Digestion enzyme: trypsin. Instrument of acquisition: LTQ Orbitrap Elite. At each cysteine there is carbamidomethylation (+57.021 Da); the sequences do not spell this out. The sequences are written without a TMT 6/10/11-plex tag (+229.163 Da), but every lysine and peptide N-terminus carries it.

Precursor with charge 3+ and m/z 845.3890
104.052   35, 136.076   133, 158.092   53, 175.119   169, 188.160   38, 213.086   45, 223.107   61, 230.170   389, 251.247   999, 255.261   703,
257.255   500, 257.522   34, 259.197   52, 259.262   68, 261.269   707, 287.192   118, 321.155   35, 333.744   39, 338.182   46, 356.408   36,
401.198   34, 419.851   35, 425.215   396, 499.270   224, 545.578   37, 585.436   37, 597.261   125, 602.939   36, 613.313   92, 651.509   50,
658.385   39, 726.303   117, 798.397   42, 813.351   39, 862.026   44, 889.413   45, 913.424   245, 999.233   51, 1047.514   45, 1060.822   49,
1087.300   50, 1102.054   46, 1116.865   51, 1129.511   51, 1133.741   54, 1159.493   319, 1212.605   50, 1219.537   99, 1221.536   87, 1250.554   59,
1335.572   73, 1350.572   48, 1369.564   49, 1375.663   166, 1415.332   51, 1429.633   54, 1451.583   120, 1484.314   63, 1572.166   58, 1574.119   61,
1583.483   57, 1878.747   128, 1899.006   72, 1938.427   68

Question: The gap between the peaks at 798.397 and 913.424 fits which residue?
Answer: It works out to 115.027, which fits aspartate (D) (residue mass 115.027).

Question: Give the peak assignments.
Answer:
| m/z | ion |
|---|---|
| 104.052 | Imm-M |
| 136.076 | Imm-Y |
| 158.092 | y1-NH3 |
| 175.119 | y1 |
| 230.170 | cleaved tag |
| 259.197 | a1 |
| 287.192 | b1 |
| 321.155 | y2-NH3 |
| 338.182 | y2 |
| 425.215 | y3 |
| 499.270 | b3 |
| 597.261 | y5 |
| 613.313 | b4 |
| 726.303 | y6 |
| 798.397 | b6 |
| 913.424 | b7 |
| 1159.493 | b9 |
| 1212.605 | y8 |
| 1375.663 | y9 |
| 1451.583 | b11 |

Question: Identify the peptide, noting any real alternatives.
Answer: GPDNQGDMDYEKEGDSYR, 99%

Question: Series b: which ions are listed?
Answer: b1, b3, b4, b6, b7, b9 and b11.

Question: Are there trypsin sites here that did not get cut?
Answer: 1 found, after K12.

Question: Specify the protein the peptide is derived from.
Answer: U-box domain-containing protein (MGAL_10B000890, A0A8B6HT10), residues 302 to 319 (not unique: other genes encoding it, 1).